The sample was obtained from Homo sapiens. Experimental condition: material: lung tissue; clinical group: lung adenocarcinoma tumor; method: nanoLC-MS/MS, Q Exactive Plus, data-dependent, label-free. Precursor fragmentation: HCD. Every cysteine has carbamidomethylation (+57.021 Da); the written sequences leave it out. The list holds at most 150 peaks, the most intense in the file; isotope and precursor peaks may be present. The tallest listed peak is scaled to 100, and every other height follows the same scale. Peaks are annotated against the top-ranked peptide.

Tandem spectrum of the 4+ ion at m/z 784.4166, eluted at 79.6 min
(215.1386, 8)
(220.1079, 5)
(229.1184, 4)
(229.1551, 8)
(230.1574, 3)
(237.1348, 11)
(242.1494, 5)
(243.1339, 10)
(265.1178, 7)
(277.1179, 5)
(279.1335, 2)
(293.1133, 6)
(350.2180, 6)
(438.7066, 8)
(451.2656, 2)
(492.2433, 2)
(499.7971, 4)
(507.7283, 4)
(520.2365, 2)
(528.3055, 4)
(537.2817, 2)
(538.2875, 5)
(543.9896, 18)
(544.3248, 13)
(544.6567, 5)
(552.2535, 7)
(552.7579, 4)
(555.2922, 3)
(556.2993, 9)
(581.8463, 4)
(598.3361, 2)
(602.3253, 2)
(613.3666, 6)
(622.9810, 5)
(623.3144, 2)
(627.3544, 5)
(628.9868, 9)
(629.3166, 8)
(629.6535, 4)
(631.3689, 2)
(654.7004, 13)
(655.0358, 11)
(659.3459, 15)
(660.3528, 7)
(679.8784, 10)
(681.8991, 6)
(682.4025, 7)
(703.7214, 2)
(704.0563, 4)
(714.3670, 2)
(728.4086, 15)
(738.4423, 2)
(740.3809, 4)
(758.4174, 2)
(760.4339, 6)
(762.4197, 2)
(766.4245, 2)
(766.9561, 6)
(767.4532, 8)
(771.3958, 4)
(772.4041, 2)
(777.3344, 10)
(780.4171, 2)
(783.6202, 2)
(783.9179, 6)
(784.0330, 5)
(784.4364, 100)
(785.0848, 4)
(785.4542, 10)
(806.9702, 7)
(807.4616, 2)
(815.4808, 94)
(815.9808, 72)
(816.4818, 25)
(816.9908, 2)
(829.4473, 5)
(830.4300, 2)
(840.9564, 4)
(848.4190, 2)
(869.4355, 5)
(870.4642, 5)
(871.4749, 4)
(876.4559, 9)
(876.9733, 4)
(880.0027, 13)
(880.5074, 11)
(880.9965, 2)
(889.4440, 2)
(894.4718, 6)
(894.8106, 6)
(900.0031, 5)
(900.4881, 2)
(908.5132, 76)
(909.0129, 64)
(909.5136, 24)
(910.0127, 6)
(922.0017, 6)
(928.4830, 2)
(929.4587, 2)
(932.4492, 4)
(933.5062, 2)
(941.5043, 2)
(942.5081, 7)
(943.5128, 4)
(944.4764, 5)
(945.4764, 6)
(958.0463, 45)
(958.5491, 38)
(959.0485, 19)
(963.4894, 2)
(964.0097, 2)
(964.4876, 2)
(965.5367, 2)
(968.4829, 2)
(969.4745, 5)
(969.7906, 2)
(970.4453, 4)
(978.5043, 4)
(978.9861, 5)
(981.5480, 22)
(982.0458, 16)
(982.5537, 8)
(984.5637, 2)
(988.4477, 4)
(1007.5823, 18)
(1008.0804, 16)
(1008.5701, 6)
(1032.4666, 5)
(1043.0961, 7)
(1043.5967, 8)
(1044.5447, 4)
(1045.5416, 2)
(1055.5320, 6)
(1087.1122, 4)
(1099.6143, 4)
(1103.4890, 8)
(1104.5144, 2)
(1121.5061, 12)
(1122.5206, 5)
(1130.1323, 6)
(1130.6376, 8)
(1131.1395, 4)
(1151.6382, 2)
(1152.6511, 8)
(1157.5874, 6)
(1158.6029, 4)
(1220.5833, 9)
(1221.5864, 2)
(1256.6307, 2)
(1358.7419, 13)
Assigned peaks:
y(10)++	581.8463
y(11)++ +V	631.3689
y(12)++ +T	681.8991
y(13)++ +I	738.4423
y(14)++ +G	766.9561
y(15)++ +P	815.4808
y(15)+++	543.9896
y(16)++ +E	880.0027
y(17)++ +G	908.5132
y(18)++ +V	958.0463
y(19)++ +V	1007.5823
y(20)++ +A	1043.0961
y(22)++ +SS	1130.1323
b(2)+ +YE	293.1133
b(5)+ +GGI	520.2365
b(8)+ +GEA	777.3344
b(12)+	1121.5061
b(13)+ +V	1220.5833
y(15)-NH3++	806.9702
y(17)-NH3++	900.0031
b(11)-H2O+	1032.4666
b(12)-H2O+	1103.4890
a(2)+	265.1178
a(5)+	492.2433
IT internal	215.1386
VTHL internal	451.2656
y(15)+++ isotope	544.3248
y(15)+++ 2nd isotope	544.6567
y(12)++ isotope	682.4025
y(14)++ isotope	767.4532
y(15)++ isotope	815.9808
y(15)++ 2nd isotope	816.4818
y(15)++ 3rd isotope	816.9908
y(16)++ isotope	880.5074
y(17)++ isotope	909.0129
y(17)++ 2nd isotope	909.5136
y(17)++ 3rd isotope	910.0127
y(18)++ isotope	958.5491
y(18)++ 2nd isotope	959.0485
y(19)++ isotope	1008.0804
y(20)++ isotope	1043.5967
y(22)++ isotope	1130.6376
y(22)++ 2nd isotope	1131.1395
b(13)+ isotope	1221.5864
Match: YEGGIGEAVSSAVVGEPGITVTHLAVNRVPR, 0.90
Elemental formula: C137H224N40O44
Theoretical neutral mass: 3133.6520 Da
Error: -4.7 ppm
Bond coverage: 15 of 30
Species: Homo sapiens
Measured neutral mass: 3133.637 Da